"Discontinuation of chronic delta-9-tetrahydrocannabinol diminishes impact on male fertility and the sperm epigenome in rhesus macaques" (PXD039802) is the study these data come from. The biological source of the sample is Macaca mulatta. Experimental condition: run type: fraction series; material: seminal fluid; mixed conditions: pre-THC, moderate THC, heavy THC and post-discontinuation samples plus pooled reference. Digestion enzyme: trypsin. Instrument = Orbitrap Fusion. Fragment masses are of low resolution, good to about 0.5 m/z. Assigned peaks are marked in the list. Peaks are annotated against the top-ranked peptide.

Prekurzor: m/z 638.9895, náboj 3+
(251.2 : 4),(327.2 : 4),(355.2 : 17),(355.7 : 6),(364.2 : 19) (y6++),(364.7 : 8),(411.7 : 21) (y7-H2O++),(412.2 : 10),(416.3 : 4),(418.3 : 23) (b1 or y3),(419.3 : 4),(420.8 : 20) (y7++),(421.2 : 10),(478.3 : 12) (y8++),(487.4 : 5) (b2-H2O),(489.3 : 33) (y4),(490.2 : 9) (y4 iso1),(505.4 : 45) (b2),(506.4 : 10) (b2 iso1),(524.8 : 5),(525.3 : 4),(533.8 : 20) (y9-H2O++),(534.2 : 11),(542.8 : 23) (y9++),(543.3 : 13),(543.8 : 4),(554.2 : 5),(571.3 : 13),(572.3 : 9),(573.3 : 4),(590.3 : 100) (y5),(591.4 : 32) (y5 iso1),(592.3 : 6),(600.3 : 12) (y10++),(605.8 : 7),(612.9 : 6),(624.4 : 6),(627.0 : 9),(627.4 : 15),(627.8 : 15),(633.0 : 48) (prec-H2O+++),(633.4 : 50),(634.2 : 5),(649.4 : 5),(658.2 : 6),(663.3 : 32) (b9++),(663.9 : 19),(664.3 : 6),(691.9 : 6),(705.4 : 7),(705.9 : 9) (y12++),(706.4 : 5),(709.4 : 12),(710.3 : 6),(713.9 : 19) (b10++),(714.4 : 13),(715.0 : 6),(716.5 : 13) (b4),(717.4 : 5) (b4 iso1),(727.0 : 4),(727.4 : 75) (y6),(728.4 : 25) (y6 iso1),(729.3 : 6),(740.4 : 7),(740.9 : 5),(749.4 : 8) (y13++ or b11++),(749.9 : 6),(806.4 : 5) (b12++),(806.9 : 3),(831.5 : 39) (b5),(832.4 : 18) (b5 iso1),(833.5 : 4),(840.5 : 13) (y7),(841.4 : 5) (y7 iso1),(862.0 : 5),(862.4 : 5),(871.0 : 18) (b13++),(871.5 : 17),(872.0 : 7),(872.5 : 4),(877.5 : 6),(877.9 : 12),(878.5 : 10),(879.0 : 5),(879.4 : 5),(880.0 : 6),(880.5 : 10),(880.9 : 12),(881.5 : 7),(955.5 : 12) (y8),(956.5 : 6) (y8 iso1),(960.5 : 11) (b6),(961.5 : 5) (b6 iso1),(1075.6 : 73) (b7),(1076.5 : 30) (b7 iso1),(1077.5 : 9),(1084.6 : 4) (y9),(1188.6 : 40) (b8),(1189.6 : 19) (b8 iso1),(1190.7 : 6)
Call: [TMTpro]-LSPNDEDIHTANER
Probability: 0.99
Calculated monoisotopic mass: 1913.9404 Da
Mass error: +3.3 ppm
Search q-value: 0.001
Neutral mass: 1913.947 Da